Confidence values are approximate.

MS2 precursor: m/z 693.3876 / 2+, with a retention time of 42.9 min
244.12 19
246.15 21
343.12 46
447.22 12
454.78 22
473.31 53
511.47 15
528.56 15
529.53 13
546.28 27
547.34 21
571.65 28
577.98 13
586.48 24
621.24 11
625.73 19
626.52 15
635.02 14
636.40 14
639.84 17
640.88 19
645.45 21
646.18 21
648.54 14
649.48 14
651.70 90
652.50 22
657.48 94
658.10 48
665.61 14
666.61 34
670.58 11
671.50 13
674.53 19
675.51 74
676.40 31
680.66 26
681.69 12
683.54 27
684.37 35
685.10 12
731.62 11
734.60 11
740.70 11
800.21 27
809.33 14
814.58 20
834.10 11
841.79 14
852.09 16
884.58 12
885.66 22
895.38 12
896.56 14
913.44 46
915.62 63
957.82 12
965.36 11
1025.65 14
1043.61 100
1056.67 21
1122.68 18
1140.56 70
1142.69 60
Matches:
1) NEVQTDLIGGIKV (99%)
Modified residues: none; Chemical formula: C60H104N16O21; Theoretical neutral mass: 1384.7562 Da; Precursor mass error: +3.2 ppm; Intensity explained: 36%; Bond coverage: 8 of 12; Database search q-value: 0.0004; Protein match: ATP synthase subunit delta (atpH, P37811); Measured neutral mass: 1384.761 Da; Cleavage: one end was not made by the enzyme; Order not fixed by the main ion series: D6-L7, G9-I11, K12-V13
Peaks accounted for: [(1043.61, "y10+"), (1140.56, "b11+"), (915.62, "y9+"), (1142.69, "y11+"), (473.31, "y5+"), (343.12, "b3+"), (913.44, "b8+"), (684.37, "precursor-H2O++"), (586.48, "y6+"), (246.15, "y2+"), (814.58, "y8+"), (244.12, "b2+"), (1025.65, "y10-H2O+"), (636.40, "y12++"), (895.38, "b8-H2O+")]

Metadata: The sample is from Bacillus subtilis subsp. subtilis str. 168. Recorded for this sample: strain: 168 trp+; material: cells (intracellular proteins); extract: Lys-C digest; method: LTQ Orbitrap Elite, CID. Fragmented by CID. Fragment m/z values are accurate only to about 0.5.